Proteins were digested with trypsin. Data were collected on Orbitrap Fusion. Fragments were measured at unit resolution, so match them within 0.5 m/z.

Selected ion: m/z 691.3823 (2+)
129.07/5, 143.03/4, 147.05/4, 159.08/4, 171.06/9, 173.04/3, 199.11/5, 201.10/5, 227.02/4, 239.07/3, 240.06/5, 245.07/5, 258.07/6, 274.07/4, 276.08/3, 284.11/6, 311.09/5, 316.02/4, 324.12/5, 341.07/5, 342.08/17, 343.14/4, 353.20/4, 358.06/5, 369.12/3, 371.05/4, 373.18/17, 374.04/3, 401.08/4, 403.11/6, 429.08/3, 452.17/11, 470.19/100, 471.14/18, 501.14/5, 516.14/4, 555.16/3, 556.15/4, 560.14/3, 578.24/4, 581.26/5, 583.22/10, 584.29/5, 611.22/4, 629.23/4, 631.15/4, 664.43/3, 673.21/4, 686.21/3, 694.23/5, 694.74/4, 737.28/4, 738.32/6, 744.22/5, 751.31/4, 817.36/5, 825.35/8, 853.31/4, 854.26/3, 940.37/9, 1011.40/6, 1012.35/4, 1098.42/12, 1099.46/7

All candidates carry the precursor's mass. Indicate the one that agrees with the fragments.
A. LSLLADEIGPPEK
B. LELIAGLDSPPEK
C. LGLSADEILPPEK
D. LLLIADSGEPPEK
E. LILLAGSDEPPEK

C = LGLSADEILPPEK. Matched ions (b and y): 5 for A, 5 for B, 13 for C, 6 for D and 9 for E.

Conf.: 99%
Explained peaks:
ion	m/z
y1-H2O	129.07
a2	143.03
y1	147.05
b2	171.06
y2-H2O	258.07
y2	276.08
b3	284.11
b4-H2O	353.20
b4	371.05
y3	373.18
y3 isotope	374.04
y4-H2O	452.17
y4	470.19
y4 isotope	471.14
y5	583.22
y5 isotope	584.29
b7	686.21
y7	825.35
y8	940.37
y9	1011.40
y9 isotope	1012.35
y10	1098.42
y10 isotope	1099.46